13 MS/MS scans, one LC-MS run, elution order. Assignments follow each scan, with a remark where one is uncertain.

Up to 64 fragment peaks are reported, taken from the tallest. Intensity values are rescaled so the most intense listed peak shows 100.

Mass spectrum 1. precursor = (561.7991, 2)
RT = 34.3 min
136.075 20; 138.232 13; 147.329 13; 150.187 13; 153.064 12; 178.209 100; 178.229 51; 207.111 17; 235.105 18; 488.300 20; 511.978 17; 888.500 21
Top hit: YAEATVK(+114.04)AR [0.90]
Modifications: a diglycine remnant of ubiquitin on K7; Monoisotopic mass: 1121.5829 Da; Explained intensity: 30%; Protein match: Dedicator of cytokinesis protein 6 (DOCK6, Q96HP0); Observed mass: 1121.584 Da
Interpreted peaks:
  136.08 Y immonium
  207.11 a2
  235.11 b2
  488.30 y3
  888.50 y7

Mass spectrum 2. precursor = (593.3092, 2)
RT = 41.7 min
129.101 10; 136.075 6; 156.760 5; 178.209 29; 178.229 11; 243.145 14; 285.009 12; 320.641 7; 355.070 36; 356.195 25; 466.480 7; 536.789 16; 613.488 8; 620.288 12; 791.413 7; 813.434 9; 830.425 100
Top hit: (+42.01)-AK(+114.04)PLTDQEK [0.90]
Modifications: acetylation on the N-terminus and a diglycine remnant of ubiquitin on K2; Monoisotopic mass: 1184.6037 Da; Explained intensity: 52%; Protein match: Glycogen phosphorylase, liver form (PYGL, P06737); Observed mass: 1184.604 Da
Interpreted peaks:
  129.10 y1-18
  356.20 b2
  536.79 y8(2+)
  620.29 y5
  830.43 y7

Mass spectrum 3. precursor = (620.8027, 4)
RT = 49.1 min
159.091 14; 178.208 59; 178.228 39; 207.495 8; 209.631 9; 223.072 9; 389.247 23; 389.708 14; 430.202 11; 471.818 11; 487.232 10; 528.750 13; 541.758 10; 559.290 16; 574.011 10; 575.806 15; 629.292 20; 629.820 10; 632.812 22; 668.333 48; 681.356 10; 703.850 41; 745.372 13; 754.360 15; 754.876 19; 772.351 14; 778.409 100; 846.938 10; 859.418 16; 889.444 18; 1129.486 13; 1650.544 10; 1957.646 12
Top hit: KLGEMWNNTAADDKQPYEK(+114.04)K [0.70] / KLGEMWNNTAADDKQPYEKK(+114.04) [0.25]
Protein match: High mobility group protein B1 (HMGB1, P09429); Observed mass: 2479.182 Da
Interpreted peaks, assuming the first:
  159.09 W immonium
  389.25 y2
  389.71 y5(2+)
  487.23 b8(2+)
  528.75 b9-18(2+)
  559.29 b5
  632.81 y9(2+)
  668.33 y10(2+)
  681.36 y4
  703.85 y11(2+)
  745.37 b6
  778.41 y5
  859.42 b7
  889.44 y6-17

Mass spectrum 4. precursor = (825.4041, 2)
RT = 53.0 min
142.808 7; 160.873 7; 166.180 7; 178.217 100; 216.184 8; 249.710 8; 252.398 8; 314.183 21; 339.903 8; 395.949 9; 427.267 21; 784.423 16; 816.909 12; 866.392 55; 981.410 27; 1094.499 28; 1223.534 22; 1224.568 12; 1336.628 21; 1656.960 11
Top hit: K(+114.04)ALELDPDNETYK [0.90]
Modifications: a diglycine remnant of ubiquitin on K1; Monoisotopic mass: 1648.7944 Da; Explained intensity: 52%; Protein match: Small glutamine-rich tetratricopeptide repeat-containing protein alpha (SGTA, O43765); Observed mass: 1648.794 Da
Interpreted peaks:
  314.18 b2
  427.27 b3
  784.42 b6
  866.39 y7
  981.41 y8
  1094.50 y9
  1223.53 y10
  1336.63 y11

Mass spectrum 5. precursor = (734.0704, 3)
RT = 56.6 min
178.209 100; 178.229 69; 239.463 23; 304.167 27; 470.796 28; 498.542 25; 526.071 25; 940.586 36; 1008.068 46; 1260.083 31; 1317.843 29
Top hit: GQPVSDAK(+114.04)VYTPSISKPLAK [0.60]
Observed mass: 2199.189 Da
Interpreted peaks:
  470.80 y9(2+)
  940.59 y9
  1008.07 y18(2+)

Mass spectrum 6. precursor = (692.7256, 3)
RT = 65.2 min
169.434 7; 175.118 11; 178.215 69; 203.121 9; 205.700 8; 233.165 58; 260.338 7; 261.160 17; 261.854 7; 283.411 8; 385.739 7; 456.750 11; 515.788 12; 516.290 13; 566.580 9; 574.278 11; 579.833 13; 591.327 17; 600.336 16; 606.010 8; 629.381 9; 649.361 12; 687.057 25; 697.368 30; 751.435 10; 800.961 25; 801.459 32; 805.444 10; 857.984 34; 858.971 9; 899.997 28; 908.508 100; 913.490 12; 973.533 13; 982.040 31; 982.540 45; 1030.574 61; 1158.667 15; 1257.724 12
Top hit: IFTNTK(+114.04)VKPQFQEILR [0.99]
Modifications: a diglycine remnant of ubiquitin on K6; Monoisotopic mass: 2075.1528 Da; Explained intensity: 69%; Protein match: RAB11-binding protein RELCH (RELCH, Q9P260); Observed mass: 2075.155 Da
Interpreted peaks:
  175.12 y1
  233.17 a2
  261.16 b2
  515.79 y8(2+)
  516.29 y8(2+)+i
  579.83 y9(2+)
  606.01 y14(3+)
  629.38 y10(2+)
  687.06 parent-17(3+)
  800.96 y12(2+)
  801.46 y12(2+)+i
  805.44 y6
  857.98 y13(2+)
  900.00 y14-17(2+)
  908.51 y14(2+)
  973.53 y15-17(2+)
  982.04 y15(2+)
  982.54 y15(2+)+i
  1030.57 y8
  1158.67 y9
  1257.72 y10

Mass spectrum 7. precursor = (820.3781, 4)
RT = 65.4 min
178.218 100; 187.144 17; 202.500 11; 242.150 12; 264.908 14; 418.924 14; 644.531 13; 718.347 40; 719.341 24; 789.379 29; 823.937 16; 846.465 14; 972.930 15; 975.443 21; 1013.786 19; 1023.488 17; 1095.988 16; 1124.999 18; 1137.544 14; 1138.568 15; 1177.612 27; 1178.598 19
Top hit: LQNGDLDHMIPQHC(+57.02)SSELDGK(+114.04)APMVDEK [0.60]
Observed mass: 3277.483 Da
Interpreted peaks:
  242.15 b2
  718.35 y6
  789.38 y7
  972.93 b17-18(2+)
  1095.99 b19(2+)
  1137.54 b10

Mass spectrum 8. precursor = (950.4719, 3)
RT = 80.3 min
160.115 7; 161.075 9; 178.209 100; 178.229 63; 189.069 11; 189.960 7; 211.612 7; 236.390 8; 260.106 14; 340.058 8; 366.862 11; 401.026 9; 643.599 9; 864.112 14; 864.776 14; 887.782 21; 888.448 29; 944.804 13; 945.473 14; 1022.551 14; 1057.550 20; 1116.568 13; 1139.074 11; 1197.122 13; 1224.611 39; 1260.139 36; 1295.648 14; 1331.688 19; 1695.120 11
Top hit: GMAAAGNYAWVNRSSMTFLTRQAFAK [0.60]
Observed mass: 2848.394 Da
Interpreted peaks:
  161.08 a2
  189.07 b2
  260.11 b3
  887.78 y24(3+)
  944.80 parent-17(3+)
  1057.55 y18(2+)
  1139.07 y19(2+)
  1224.61 y21(2+)
  1260.14 y22(2+)
  1295.65 y23(2+)

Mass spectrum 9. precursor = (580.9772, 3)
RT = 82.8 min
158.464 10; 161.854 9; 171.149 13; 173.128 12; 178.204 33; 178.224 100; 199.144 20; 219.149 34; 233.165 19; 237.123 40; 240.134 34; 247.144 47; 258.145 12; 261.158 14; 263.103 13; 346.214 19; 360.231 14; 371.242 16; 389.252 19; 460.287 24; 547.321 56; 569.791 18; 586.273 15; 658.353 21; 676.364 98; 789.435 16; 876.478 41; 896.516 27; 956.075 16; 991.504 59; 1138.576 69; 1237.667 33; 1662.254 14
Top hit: GSIFVVFDSIESAK(+114.04)K [0.98]
Modifications: a diglycine remnant of ubiquitin on K14; Monoisotopic mass: 1739.9094 Da; Explained intensity: 67%; Protein match: Lupus La protein (SSB, P05455); Observed mass: 1739.910 Da
Interpreted peaks:
  171.15 internal VV-28
  199.14 internal VV
  219.15 internal FV-28
  233.17 internal IF-28
  240.13 b3-18
  247.14 internal FV
  258.15 b3
  261.16 internal IF
  263.10 internal FD
  346.21 internal FVV
  360.23 internal IFV
  371.24 y2-18
  389.25 y2
  460.29 y3
  547.32 y4
  569.79 y9(2+)
  658.35 y5-18
  676.36 y5
  876.48 y7
  991.50 y8
  1138.58 y9

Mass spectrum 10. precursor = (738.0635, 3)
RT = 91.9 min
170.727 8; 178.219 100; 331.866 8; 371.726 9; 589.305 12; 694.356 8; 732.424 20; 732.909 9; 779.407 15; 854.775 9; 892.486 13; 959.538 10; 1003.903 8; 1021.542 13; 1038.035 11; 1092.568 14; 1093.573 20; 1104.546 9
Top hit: KFVADGIFK(+114.04)AELNEFLTR [0.40] / K(+114.04)FVADGIFKAELNEFLTR [0.20]
Observed mass: 2211.169 Da
Interpreted peaks, assuming the first:
  779.41 y6
  892.49 y7
  1021.54 y8
  1092.57 y9

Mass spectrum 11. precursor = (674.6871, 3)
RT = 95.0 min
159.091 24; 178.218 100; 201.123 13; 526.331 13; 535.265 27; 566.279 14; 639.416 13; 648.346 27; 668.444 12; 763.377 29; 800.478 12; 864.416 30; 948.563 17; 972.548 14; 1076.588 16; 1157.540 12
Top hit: IGK(+114.04)LLGFEWTDLSSWR [0.90]
Modifications: a diglycine remnant of ubiquitin on K3; Monoisotopic mass: 2021.0371 Da; Explained intensity: 51%; Protein match: Vitamin K-dependent gamma-carboxylase (GGCX, P38435); Observed mass: 2021.039 Da
Interpreted peaks:
  159.09 W immonium
  201.12 internal LS
  526.33 b4
  535.27 y4
  639.42 b5
  648.35 y5
  763.38 y6
  864.42 y7
  972.55 b8

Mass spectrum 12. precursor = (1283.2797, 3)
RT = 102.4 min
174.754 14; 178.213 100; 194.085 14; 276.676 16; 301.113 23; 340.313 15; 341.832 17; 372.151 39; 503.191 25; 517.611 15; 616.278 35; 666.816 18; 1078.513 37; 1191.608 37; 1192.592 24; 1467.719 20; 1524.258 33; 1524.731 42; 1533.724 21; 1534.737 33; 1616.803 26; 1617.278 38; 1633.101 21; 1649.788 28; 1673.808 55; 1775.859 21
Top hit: DGQAMLWDLNEGK(+114.04)HLYTLDGGDIINALC(+57.02)FSPNR [0.90]
Modifications: a diglycine remnant of ubiquitin on K13 and carbamidomethylation on C28; Monoisotopic mass: 3846.8094 Da; Explained intensity: 36%; Protein match: Small ribosomal subunit protein RACK1 (RACK1, P63244); Observed mass: 3846.817 Da
Interpreted peaks:
  301.11 b3
  372.15 b4
  503.19 b5
  616.28 b6
  1078.51 y9
  1191.61 y10
  1533.72 y14
  1534.74 b27(2+)
  1616.80 y27(2+)

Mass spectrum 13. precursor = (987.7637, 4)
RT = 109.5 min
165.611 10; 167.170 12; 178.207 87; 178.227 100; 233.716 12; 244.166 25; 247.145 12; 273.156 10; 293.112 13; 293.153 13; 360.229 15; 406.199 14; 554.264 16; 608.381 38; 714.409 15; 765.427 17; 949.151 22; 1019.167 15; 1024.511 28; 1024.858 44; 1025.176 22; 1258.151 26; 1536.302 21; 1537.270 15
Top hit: VFLYELLPESPFFLEC(+57.02)NSFTSPDPHK(+114.04)GLVLLPK [0.60]
Observed mass: 3947.026 Da
Interpreted peaks:
  244.17 y2
  247.15 b2
  360.23 b3
  406.20 internal LYE
  608.38 y10(2+)
  765.43 b6

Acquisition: The sample is from Homo sapiens. Conditions of this sample: strain: HEK293T; material: cells; genotype: mysterin wild type overexpression; extract: K-ε-GG ubiquitin remnant peptide enrichment. The peptides result from digestion with trypsin. Spectra from Orbitrap Fusion Lumos, fragmentation method HCD.